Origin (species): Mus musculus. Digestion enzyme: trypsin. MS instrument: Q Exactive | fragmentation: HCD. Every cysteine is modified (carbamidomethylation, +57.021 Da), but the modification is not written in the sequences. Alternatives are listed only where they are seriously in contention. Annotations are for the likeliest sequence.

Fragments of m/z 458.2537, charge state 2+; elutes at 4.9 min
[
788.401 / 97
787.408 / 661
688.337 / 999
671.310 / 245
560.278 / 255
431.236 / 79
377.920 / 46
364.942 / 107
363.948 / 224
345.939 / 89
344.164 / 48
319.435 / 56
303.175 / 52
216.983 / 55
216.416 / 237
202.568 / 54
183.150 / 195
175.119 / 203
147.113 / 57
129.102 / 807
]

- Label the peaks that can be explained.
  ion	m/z
y1	175.119
y2	303.175
y3	431.236
y4	560.278
y5-NH3	671.310
y5	688.337
y6	787.408

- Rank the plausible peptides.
  KVQEQQR 99%

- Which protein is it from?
  Svs2 protein (Semg1, Q3B802), residues 346 to 352 (shared; other genes: 1).

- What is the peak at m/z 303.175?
  At m/z 303.175 the ion is y2, which denotes the last 2 residues (QR), charge 1+.

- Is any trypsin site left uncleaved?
  1, on the C-terminal side of K1.